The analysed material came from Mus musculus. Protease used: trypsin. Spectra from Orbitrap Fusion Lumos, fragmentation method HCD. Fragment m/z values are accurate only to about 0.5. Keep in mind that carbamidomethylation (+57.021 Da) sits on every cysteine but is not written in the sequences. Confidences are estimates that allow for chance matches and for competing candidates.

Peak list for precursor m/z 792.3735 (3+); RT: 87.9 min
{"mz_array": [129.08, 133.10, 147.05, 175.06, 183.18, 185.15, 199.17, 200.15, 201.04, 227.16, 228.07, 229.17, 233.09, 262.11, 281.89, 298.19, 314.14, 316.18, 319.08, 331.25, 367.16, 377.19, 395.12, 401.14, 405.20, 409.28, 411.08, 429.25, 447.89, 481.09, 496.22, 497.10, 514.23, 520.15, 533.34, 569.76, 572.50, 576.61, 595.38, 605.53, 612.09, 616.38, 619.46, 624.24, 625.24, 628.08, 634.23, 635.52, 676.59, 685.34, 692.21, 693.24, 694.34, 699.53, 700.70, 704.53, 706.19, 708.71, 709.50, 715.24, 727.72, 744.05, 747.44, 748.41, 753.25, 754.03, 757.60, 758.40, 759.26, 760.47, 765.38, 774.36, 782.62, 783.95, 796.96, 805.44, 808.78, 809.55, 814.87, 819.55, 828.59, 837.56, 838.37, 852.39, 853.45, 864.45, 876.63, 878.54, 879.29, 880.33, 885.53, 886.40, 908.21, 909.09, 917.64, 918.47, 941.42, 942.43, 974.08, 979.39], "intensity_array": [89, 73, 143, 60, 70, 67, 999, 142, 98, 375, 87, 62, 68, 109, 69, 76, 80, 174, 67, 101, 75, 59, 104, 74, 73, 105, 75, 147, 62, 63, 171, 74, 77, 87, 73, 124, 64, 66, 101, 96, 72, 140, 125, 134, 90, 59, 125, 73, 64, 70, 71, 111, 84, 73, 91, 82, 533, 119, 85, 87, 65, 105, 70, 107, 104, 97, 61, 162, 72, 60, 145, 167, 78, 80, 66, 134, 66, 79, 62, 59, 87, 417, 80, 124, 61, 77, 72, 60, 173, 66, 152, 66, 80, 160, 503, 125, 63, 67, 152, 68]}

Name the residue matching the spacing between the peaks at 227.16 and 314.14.
A gap of 86.98 fits serine (S), residue mass 87.03.

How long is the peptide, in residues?
The peptide has 21 residues.

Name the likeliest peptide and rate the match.
LLSDLCGTVM[Oxidation]STNDVEKSFDK (high, 99%)

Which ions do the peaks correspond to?
y1 147.05 | y2 262.11 | y3 409.28 | y4 496.22 | y5 624.24 | y6 753.25 | y7 852.39 | y10(3+) 395.12 | y12(2+) 708.71 | y13(2+) 758.40 | y15(2+) 837.56 | y16(2+) 917.64 | y17(2+) 974.08 | b2 227.16 | b3 314.14 | b4 429.25 | y1-H2O 129.08 | b9-H2O 941.42 | a2 199.17 | y4 M+1 497.10 | y7 M+1 853.45

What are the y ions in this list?
y1, y2, y3, y4, y5, y6, y7, y10, y12, y13, y15, y16 and y17.

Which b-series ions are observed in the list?
b2, b3 and b4.

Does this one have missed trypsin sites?
Yes; the enzyme missed 1, after K17.

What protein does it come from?
Programmed cell death protein 4 (Pdcd4, Q61823), residues 222 to 242.